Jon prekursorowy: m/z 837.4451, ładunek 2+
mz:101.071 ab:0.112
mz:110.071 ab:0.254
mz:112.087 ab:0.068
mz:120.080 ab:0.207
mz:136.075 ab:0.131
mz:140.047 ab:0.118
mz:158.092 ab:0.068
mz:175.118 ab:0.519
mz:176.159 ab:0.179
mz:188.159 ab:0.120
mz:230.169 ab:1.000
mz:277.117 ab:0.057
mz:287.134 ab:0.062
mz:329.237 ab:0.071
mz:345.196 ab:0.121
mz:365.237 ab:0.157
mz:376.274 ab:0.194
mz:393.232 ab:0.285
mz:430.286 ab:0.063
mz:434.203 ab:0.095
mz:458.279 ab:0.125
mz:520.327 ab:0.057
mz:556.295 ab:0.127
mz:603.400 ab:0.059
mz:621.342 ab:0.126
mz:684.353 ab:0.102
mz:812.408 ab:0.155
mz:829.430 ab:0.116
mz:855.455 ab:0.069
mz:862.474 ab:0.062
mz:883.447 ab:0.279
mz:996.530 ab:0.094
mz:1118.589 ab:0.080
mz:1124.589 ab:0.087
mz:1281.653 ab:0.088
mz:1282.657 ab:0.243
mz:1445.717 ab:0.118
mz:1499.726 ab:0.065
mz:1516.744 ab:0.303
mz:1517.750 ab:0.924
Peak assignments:
mz,ion
230.169,tag ion
175.118,y1
393.232,b1
883.447,b5
120.080,immonium F
365.237,a1
812.408,b4
136.075,immonium Y
556.295,b2
101.071,immonium Q
684.353,b3
434.203,y3-NH3
996.530,b6
1281.653,y10
1124.589,b7
1118.589,y9
855.455,a5
112.087,immonium R-NH3
158.092,y1-NH3
287.134,y2-NH3
862.474,y7
First choice: [+229.1629]-YYQQALQVFER
Estimated probability: 99%
Modifications: a TMT 6/10/11-plex tag on the N-terminus
Molecular formula: C75[13C]4H117N18[15N]O21
Error: -1.2 ppm
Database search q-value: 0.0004
Measured neutral mass: 1672.876 Da

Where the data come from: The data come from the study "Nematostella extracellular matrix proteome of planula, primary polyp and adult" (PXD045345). The origin of the sample is Nematostella vectensis. The proteins underwent trypsin digestion. Acquisition instrument: Q Exactive.